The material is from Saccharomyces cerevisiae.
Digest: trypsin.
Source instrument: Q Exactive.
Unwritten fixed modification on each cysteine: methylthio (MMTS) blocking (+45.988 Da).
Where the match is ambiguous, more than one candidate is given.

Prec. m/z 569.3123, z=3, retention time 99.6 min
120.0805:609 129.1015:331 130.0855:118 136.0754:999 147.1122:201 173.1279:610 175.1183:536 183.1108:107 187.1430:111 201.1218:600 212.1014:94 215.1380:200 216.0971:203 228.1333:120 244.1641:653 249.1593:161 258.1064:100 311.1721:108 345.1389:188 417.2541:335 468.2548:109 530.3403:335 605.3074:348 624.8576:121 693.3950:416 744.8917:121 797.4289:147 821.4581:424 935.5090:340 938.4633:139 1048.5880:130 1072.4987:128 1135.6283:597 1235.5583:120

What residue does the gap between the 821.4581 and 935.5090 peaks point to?
Measured gap 114.0509 versus residue mass 114.0429: a match to asparagine (N).

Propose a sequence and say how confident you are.
  LSQEISLNQYLNKR (0.99)

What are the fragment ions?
{"Y immonium": 136.0754, "a2": 173.1279, "b2": 201.1218, "y9": 1135.6283, "y1": 175.1183, "y6": 821.4581, "y5": 693.3950, "y7": 935.5090, "y3": 417.2541, "y4": 530.3403, "int SQ": 216.0971, "int SQE": 345.1389, "y8": 1048.5880, "y10(2+)": 624.8576, "y12-NH3(2+)": 744.8917, "int LN": 228.1333, "y7(2+)": 468.2548, "b3-H2O": 311.1721, "b2-H2O": 183.1108, "int QE": 258.1064}

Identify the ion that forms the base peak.
The identity of the m/z 136.0754 peak is Y immonium: the immonium ion of tyrosine.

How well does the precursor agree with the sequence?
theoretical_mz=569.3126; error=-0.5 ppm.